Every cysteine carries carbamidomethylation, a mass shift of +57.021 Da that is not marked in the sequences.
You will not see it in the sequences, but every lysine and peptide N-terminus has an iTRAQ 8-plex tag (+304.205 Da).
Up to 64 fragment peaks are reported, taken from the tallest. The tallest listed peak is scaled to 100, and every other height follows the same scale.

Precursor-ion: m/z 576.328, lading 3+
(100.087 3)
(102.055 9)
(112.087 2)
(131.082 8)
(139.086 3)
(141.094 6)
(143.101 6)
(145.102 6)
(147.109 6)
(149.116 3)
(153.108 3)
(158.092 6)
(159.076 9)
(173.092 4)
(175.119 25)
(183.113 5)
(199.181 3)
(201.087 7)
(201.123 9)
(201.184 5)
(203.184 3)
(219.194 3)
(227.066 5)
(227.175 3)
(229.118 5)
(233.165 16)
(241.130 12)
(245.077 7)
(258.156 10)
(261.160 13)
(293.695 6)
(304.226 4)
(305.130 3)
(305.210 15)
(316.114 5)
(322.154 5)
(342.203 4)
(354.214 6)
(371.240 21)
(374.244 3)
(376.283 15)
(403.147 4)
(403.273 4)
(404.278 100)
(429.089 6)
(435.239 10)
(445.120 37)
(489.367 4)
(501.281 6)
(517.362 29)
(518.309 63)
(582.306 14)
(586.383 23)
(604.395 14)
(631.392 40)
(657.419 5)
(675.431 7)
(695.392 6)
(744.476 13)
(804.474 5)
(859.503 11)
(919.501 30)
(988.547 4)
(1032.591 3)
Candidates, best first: {"VISAEDLLFLM(ox)R": "almost certain"}
Modifications: oxidation on M11
Explained intensity: 83%
Bond coverage: 11 of 11
Source protein: SPT3 homolog, SAGA and STAGA complex component (Supt3h, A0A8I5YBB9)
Measured neutral mass: 1725.962 Da
Order not shown by the fragments: none
Matched peaks:
(100.087 3) [?]
(102.055 9) [E immonium]
(112.087 2) [R-NH3 immonium]
(131.082 8) [int SA-CO]
(139.086 3) [?]
(141.094 6) [?]
(143.101 6) [?]
(145.102 6) [?]
(147.109 6) [?]
(149.116 3) [?]
(153.108 3) [?]
(158.092 6) [y1-NH3]
(159.076 9) [int SA]
(173.092 4) [int AE-CO]
(175.119 25) [y1]
(183.113 5) [int IS-H2O]
(199.181 3) [int LL-CO]
(201.087 7) [int AE]
(201.123 9) [int IS]
(201.184 5) [?]
(203.184 3) [?]
(219.194 3) [?]
(227.066 5) [int ED-H2O]
(227.175 3) [int LL]
(229.118 5) [int DL]
(233.165 16) [int LF-CO]
(241.130 12) [?]
(245.077 7) [int ED]
(258.156 10) [y2-CH4SO]
(261.160 13) [int LF]
(293.695 6) [?]
(304.226 4) [?]
(305.130 3) [y2-NH3]
(305.210 15) [intact tag]
(316.114 5) [int AED]
(322.154 5) [y2]
(342.203 4) [int DLL]
(354.214 6) [?]
(371.240 21) [y3-CH4SO]
(374.244 3) [int LLF]
(376.283 15) [a1]
(403.147 4) [int SAED]
(403.273 4) [?]
(404.278 100) [b1]
(429.089 6) [?]
(435.239 10) [y3]
(445.120 37) [?]
(489.367 4) [a2]
(501.281 6) [?]
(517.362 29) [b2]
(518.309 63) [y4-CH4SO]
(582.306 14) [y4]
(586.383 23) [b3-H2O]
(604.395 14) [b3]
(631.392 40) [y5-CH4SO]
(657.419 5) [b4-H2O]
(675.431 7) [b4]
(695.392 6) [y5]
(744.476 13) [y6-CH4SO]
(804.474 5) [b5]
(859.503 11) [y7-CH4SO]
(919.501 30) [b6]
(988.547 4) [y8-CH4SO]
(1032.591 3) [b7]

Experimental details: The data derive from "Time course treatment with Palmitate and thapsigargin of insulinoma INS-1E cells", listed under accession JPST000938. Sample from Rattus rattus. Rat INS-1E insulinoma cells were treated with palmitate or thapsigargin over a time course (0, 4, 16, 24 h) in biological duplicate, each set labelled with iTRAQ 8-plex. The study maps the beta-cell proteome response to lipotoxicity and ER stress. Recorded for this sample: material: INS-1E insulinoma cells; strain: INS-1E. Proteolytic enzyme: trypsin. Tandem mass spectra were obtained on LTQ Orbitrap Velos by means of HCD fragmentation.